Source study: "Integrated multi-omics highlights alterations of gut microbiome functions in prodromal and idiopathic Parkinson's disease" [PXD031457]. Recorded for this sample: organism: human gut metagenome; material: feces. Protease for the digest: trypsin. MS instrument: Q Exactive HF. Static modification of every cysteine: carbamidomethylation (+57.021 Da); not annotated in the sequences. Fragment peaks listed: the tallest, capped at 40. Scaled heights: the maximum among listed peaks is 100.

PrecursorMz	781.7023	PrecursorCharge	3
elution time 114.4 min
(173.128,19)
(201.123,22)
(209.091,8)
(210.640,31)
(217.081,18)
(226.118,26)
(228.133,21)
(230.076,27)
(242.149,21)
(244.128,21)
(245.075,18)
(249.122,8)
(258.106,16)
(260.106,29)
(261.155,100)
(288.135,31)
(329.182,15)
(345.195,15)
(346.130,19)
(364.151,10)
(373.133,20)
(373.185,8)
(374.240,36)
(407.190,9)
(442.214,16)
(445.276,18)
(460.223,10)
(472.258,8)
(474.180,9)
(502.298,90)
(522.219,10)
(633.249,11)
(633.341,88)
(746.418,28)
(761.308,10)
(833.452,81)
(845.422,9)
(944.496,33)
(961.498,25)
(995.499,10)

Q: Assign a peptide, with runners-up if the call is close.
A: ASFTDEQLNDNFQSLMGAINK (confidence 99%)

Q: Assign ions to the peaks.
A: 261.155 y(2); 374.240 y(3); 445.276 y(4); 502.298 y(5); 633.341 y(6); 746.418 y(7); 833.452 y(8); 961.498 y(9); 407.190 b(4); 522.219 b(5); 244.128 y(2)-17; 944.496 y(9)-17; 472.258 y(9)-18(2+); 288.135 b(3)-18; 633.249 b(6)-18; 761.308 b(7)-18; 173.128 internal SL-28; 201.123 internal SL; 217.081 internal TD; 228.133 internal LN; 230.076 internal ND; 242.149 internal QL; 245.075 internal DE; 249.122 internal FT; 258.106 internal EQ; 260.106 internal MGA; 329.182 internal QSL; 364.151 internal FTD; 373.133 internal DEQ; 373.185 internal LMGA; 460.223 internal QSLM; 474.180 internal TDEQ

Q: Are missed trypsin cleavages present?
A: The peptide contains none.

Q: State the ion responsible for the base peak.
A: m/z 261.155 is identified as y(2), representing the last 2 residues (NK), charge 1+.